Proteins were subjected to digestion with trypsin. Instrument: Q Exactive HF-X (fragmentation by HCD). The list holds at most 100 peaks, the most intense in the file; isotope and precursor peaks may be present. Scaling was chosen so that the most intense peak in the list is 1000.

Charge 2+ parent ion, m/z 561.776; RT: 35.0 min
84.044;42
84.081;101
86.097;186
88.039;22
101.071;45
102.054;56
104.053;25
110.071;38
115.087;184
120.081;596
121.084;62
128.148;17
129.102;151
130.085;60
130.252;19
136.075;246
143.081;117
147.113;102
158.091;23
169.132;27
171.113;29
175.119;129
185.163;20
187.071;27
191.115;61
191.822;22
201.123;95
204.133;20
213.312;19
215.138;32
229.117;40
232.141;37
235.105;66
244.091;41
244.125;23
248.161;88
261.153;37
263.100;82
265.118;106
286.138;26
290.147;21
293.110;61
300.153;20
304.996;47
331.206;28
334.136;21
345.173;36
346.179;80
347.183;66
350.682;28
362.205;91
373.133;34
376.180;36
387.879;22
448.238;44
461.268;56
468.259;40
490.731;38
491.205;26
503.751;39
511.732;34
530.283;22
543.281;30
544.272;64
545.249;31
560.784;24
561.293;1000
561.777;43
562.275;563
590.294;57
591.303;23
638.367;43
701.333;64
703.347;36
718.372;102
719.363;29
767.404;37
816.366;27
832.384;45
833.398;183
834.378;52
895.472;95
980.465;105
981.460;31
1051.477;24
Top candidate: AAFDQEVNTK
Confidence: confident
Runners-up: none
Modifications: none
Calculated mass: 1121.5353 Da
Backbone bonds with an ion: 7 of 9
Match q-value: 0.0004
Precursor neutral mass: 1121.537 Da
Order not fixed by the main ion series: Q5-E6
Peak annotations:
m/z 84.044: immonium E-H2O
m/z 84.081: immonium K-NH3
m/z 88.039: immonium D
m/z 101.071: immonium Q
m/z 102.054: immonium E
m/z 115.087: a2
m/z 120.081: immonium F
m/z 121.084: immonium F M+1
m/z 129.102: y1-H2O
m/z 130.085: y1-NH3
m/z 143.081: b2
m/z 147.113: y1
m/z 248.161: y2
m/z 290.147: b3
m/z 334.136: internal-AFD
m/z 345.173: y3-NH3
m/z 350.682: y6-H2O²⁺
m/z 362.205: y3
m/z 373.133: internal-DQE
m/z 461.268: y4
m/z 490.731: y8²⁺
m/z 561.777: prec²⁺
m/z 701.333: y6-NH3
m/z 718.372: y6
m/z 816.366: y7-NH3
m/z 833.398: y7
m/z 980.465: y8
m/z 981.460: y8 M+1